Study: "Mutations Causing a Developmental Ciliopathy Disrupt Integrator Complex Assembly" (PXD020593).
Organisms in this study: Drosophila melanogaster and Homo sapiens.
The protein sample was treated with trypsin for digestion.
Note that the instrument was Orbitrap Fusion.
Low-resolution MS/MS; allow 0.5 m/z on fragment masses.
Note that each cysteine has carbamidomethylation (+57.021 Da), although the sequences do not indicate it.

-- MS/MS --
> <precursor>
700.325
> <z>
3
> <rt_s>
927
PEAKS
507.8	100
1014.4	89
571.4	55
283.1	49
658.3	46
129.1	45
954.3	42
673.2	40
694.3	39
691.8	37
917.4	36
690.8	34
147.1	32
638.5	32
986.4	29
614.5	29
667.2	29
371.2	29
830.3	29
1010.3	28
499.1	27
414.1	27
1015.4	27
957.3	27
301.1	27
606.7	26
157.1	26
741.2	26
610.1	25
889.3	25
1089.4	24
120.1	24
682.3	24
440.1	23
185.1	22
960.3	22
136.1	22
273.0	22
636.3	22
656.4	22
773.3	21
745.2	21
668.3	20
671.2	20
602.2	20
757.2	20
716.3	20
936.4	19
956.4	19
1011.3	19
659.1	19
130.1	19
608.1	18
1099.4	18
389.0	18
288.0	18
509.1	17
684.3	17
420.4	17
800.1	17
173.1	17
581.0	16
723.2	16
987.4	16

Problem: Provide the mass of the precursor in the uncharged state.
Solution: 2097.953 Da, obtained as 3 × (m/z − 1.00728).

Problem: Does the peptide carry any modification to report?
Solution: The answer is no.

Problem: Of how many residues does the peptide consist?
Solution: 28 amino acid residues.

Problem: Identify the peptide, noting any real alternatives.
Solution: QGGGGGGGGVGVGGMPSGGGGGGVGNAK [99%]

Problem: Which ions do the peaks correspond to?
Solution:
129.1: y1-H2O
147.1: y1
414.1: b6
507.8: y13 2+
602.2: y7
667.2: b10-NH3
684.3: b10
694.3: parent-H2O 3+
716.3: y9
723.2: b11-H2O
741.2: b11
773.3: y10
830.3: y11
917.4: y12
936.4: b14-H2O
954.3: b14
957.3: y26 2+
1014.4: y13
1015.4: y13 isotope

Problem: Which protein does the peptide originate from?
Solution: Discs overgrown protein kinase (dco, O76324, Drosophila melanogaster), residues 413 to 440.